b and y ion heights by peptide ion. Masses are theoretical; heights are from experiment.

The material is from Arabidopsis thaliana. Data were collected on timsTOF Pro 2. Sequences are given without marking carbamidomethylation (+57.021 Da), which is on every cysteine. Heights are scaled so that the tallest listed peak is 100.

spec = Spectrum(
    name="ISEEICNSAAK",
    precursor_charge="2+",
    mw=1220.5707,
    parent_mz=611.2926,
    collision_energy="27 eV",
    mz_values=np.array([376.22, 650.29, 892.42, 1004.44, 1021.46, 1075.47, 1108.49]),
    intensity_values=np.array([100, 52, 48, 29, 38, 36, 55]),
    annotation=["y4", "y6", "y8", "b9", "y9", "b10", "y10"]
)

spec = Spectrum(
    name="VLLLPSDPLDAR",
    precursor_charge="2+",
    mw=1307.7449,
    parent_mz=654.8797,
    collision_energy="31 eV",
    mz_values=np.array([326.24, 439.33, 571.32, 773.38, 870.43, 1096.60, 1209.68]),
    intensity_values=np.array([100, 99, 97, 97, 94, 75, 53]),
    annotation=["b3", "b4", "y5", "y7", "y8", "y10", "y11"]
)

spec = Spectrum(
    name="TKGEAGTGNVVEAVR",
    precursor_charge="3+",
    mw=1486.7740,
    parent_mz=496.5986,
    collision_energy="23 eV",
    mz_values=np.array([345.22, 408.70, 416.21, 474.27, 573.34, 645.32, 672.40, 786.45, 816.38, 915.45]),
    intensity_values=np.array([67, 81, 100, 91, 55, 26, 58, 57, 40, 11]),
    annotation=["y3", "b9 2+", "b4", "y4", "y5", "b7", "y6", "y7", "b9", "b10"]
)

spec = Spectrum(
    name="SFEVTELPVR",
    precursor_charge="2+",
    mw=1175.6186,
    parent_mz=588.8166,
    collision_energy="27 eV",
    mz_values=np.array([235.11, 364.15, 371.24, 463.22, 484.32, 613.37, 693.31, 714.41, 806.39, 813.48, 942.53]),
    intensity_values=np.array([54, 53, 48, 41, 51, 58, 20, 100, 39, 69, 24]),
    annotation=["b2", "b3", "y3", "b4", "y4", "y5", "b6", "y6", "b7", "y7", "y8"]
)

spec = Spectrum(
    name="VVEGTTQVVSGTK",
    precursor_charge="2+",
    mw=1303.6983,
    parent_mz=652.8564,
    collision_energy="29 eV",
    mz_values=np.array([392.21, 491.28, 590.35, 715.36, 718.41, 814.43, 819.46, 920.50, 977.53, 1106.57]),
    intensity_values=np.array([74, 70, 61, 100, 53, 41, 54, 73, 33, 69]),
    annotation=["y4", "y5", "y6", "b7", "y7", "b8", "y8", "y9", "y10", "y11"]
)

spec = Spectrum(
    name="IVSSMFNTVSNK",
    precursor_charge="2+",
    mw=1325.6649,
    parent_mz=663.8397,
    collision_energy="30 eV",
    mz_values=np.array([300.19, 348.19, 447.26, 662.35, 665.33, 809.42, 940.46, 979.49, 1027.49, 1114.52, 1213.59]),
    intensity_values=np.array([63, 77, 95, 54, 95, 100, 64, 28, 49, 16, 61]),
    annotation=["b3", "y3", "y4", "y6", "b6", "y7", "y8", "b9", "y9", "y10", "y11"]
)

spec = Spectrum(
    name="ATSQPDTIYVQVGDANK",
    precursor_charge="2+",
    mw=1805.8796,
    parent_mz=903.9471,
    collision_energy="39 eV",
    mz_values=np.array([388.18, 504.24, 603.31, 731.37, 814.39, 830.44, 993.50, 1106.58, 1207.63, 1419.71]),
    intensity_values=np.array([100, 87, 66, 57, 40, 41, 58, 20, 16, 85]),
    annotation=["b4", "y5", "y6", "y7", "b8", "y8", "y9", "y10", "y11", "y13"]
)

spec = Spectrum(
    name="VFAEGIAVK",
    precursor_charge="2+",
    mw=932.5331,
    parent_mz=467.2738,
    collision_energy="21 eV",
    mz_values=np.array([318.18, 430.30, 487.32, 616.37, 687.40, 834.47]),
    intensity_values=np.array([79, 69, 46, 100, 94, 77]),
    annotation=["b3", "y4", "y5", "y6", "y7", "y8"]
)

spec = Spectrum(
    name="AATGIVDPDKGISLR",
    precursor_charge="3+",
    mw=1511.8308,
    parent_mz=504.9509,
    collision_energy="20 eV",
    mz_values=np.array([244.13, 443.26, 488.32, 500.77, 545.34, 635.36, 685.89, 721.40, 885.52, 1000.54]),
    intensity_values=np.array([70, 36, 55, 51, 30, 68, 100, 26, 33, 42]),
    annotation=["b3", "y8 2+", "y4", "y9 2+", "y5", "y12 2+", "y13 2+", "y14 2+", "y8", "y9"]
)

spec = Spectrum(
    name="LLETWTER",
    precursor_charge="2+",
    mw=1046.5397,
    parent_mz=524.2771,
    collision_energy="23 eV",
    mz_values=np.array([405.21, 591.29, 692.34, 821.38, 934.46]),
    intensity_values=np.array([62, 100, 73, 72, 35]),
    annotation=["y3", "y4", "y5", "y6", "y7"]
)

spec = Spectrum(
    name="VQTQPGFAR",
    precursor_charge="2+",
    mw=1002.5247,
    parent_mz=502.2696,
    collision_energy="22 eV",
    mz_values=np.array([228.13, 450.25, 457.24, 547.30, 675.36, 758.38, 776.40, 829.42, 904.46]),
    intensity_values=np.array([45, 32, 50, 100, 38, 42, 78, 23, 13]),
    annotation=["b2", "y4", "b4", "y5", "y6", "b7", "y7", "b8", "y8"]
)

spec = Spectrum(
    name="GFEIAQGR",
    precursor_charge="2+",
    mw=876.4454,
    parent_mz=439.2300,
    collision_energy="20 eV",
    mz_values=np.array([205.10, 360.20, 431.24, 544.32, 673.36, 703.34]),
    intensity_values=np.array([100, 38, 85, 97, 71, 48]),
    annotation=["b2", "y3", "y4", "y5", "y6", "b7"]
)

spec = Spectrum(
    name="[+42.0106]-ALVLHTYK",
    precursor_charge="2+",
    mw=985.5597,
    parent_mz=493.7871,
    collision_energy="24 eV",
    mz_values=np.array([411.22, 548.28, 661.37, 677.40, 760.44, 873.52]),
    intensity_values=np.array([54, 56, 82, 100, 53, 89]),
    annotation=["y3", "y4", "y5", "b6", "y6", "y7"]
)

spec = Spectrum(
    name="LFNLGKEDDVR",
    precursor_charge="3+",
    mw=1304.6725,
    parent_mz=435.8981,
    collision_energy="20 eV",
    mz_values=np.array([261.16, 274.19, 409.70, 466.25, 523.27, 596.80, 633.28, 761.38, 818.40]),
    intensity_values=np.array([51, 36, 100, 70, 73, 56, 20, 34, 55]),
    annotation=["b2", "y2", "y7 2+", "y8 2+", "y9 2+", "y10 2+", "y5", "y6", "y7"]
)